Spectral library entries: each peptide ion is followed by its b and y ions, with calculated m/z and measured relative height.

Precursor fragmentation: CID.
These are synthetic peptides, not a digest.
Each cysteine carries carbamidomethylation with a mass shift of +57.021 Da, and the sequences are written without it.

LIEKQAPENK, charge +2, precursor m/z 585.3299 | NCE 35
227.175	25	b2
261.156	46	y2
342.208	2	b6^2
356.218	18	b3
390.198	4	y3
390.734	3	b7^2
407.725	11	y7^2
455.256	2	b8^2
472.246	64	y8^2
484.313	9	b4
487.251	100	y4
512.277	4	b9^2
528.788	31	y9^2
558.288	55	y5
612.372	29	b5
683.409	74	b6
686.347	42	y6
780.461	4	b7
814.442	46	y7
909.504	46	b8
943.484	73	y8
1023.547	15	b9
1056.568	2	y9

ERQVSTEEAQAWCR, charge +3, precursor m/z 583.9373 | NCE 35
175.119	8	y1
261.118	2	y3^2
286.151	2	b2
296.637	3	y4^2
300.659	2	b5^2
335.150	21	y2
360.666	8	y5^2
396.185	8	y6^2
414.210	3	b3
415.704	5	b7^2
460.706	3	y7^2
480.225	16	b8^2
513.278	18	b4
515.744	36	b9^2
521.229	100	y3
525.227	7	y8^2
575.751	33	y9^2
592.266	49	y4
600.310	5	b5
615.291	59	b11^2
619.267	7	y10^2
668.801	5	y11^2
701.358	7	b6
708.331	30	b12^2
720.325	39	y5
732.830	11	y12^2
788.346	67	b13^2
791.362	11	y6
810.881	5	y13^2
830.400	10	b7
920.404	5	y7
959.443	7	b8
1030.480	7	b9

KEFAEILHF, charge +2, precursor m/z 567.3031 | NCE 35
258.145	3	b2
303.145	30	y2
405.213	5	b3
416.229	11	y3
476.250	18	b4
484.764	100	b8^2
529.313	14	y4
605.293	7	b5
658.356	7	y5
718.377	12	b6
729.393	11	y6
831.461	58	b7
876.461	42	y7
968.520	4	b8
1005.504	48	y8

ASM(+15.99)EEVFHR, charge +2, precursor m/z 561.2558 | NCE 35
175.119	23	y1
306.112	9	b3
312.178	41	y2
435.154	9	b4
459.246	86	y3
482.221	100	y7^2
525.737	32	y8^2
663.265	14	b6
687.357	41	y5
810.334	9	b7
816.400	45	y6
947.393	27	b8
963.435	5	y7

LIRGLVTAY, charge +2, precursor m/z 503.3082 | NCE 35
182.081	37	y1
227.175	2	b2
253.118	20	y2
326.729	2	b6^2
354.166	27	y3
377.253	6	b7^2
383.277	6	b3
390.224	12	y7^2
412.771	74	b8^2
440.298	1	b4
446.766	5	y8^2
453.234	10	y4
553.382	15	b5
623.340	3	y6
652.450	61	b6
753.498	46	b7
779.441	9	y7
824.535	100	b8

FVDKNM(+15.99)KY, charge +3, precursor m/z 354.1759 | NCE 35
182.081	2	y1
247.144	10	b2
376.176	4	b6^2
407.692	100	y6^2
457.212	44	y3
571.254	1	y4

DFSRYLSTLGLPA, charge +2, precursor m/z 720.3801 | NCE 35
300.192	1	y3
357.213	4	y4
470.297	4	y5
485.735	1	b8^2
506.236	1	b4
542.277	4	b9^2
545.816	7	y10^2
570.788	8	b10^2
571.345	7	y6
589.332	6	y11^2
627.330	38	b11^2
658.377	12	y7
662.867	11	y12^2
669.299	6	b5
675.856	56	b12^2
771.461	1	y8
782.383	17	b6
869.415	6	b7
934.524	1	y9
970.463	7	b8
1083.547	18	b9
1090.625	1	y10
1140.568	8	b10
1177.658	1	y11
1253.652	100	b11

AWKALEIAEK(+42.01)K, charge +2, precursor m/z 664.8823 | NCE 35
258.124	10	b2
315.695	2	y5^2
317.218	21	y2
386.219	5	b3
442.255	3	b8^2
446.261	12	y3
457.256	24	b4
517.298	27	y4
536.324	80	y9^2
570.340	22	b5
591.830	1	b10^2
629.364	9	y10^2
630.382	30	y5
699.382	16	b6
759.425	40	y6
812.466	16	b7
872.509	58	y7
883.504	12	b8
943.546	100	y8
1012.546	15	b9
1071.641	20	y9
1182.652	11	b10

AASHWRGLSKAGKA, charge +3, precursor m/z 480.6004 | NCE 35
275.171	2	y3
346.208	3	y4
355.180	8	b6^2
367.172	5	b4
383.691	3	b7^2
440.233	10	b8^2
444.275	19	y9^2
474.303	66	y5
537.314	47	y10^2
547.796	6	b10^2
561.336	10	y6
583.315	2	b11^2
605.844	24	y11^2
611.826	6	b12^2
649.360	100	y12^2
675.873	5	b13^2
684.878	18	y13^2
731.441	3	y8

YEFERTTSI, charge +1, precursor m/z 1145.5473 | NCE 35
440.182	3	b3
569.224	3	b4
577.330	32	y5
706.373	3	y6
725.325	30	b5
826.373	4	b6
853.441	100	y7
927.421	5	b7
982.484	2	y8
1014.453	16	b8

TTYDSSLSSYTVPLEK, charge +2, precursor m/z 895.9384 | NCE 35
276.155	1	y2
389.239	1	y3
468.755	2	y8^2
481.193	3	b4
486.292	100	y4
568.225	1	b5
585.361	7	y5
655.257	2	b6
686.408	12	y6
768.341	5	b7
794.891	11	y14^2
845.415	2	y15^2
849.472	10	y7
855.373	9	b8
936.504	33	y8
942.405	2	b9
1023.536	34	y9
1105.468	5	b10
1136.620	16	y10
1206.516	4	b11
1223.652	9	y11
1305.584	50	b12
1310.684	7	y12
1425.711	5	y13
1515.721	2	b14
1644.764	4	b15

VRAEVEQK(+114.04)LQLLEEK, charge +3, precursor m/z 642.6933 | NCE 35
228.632	3	b4^2
256.177	5	b2
276.155	26	y2
278.166	2	b5^2
316.187	2	y5^2
327.214	3	b3
342.687	45	b6^2
405.198	30	y3
406.717	5	b7^2
436.758	8	y7^2
456.257	32	b4
518.282	70	y4
527.786	38	b8^2
555.325	76	b5
557.827	38	y8^2
584.328	48	b9^2
621.856	39	y9^2
631.366	92	y5
648.357	8	b10^2
684.367	92	b6
686.378	13	y10^2
704.899	53	b11^2
735.912	10	y11^2
759.425	81	y6
761.441	48	b12^2
800.433	7	y12^2
812.426	89	b7
825.962	51	b13^2
835.952	11	y13^2
872.509	100	y7
890.484	38	b14^2
914.002	4	y14^2
1054.564	5	b8
1114.647	9	y8
1167.648	7	b9
1242.705	2	y9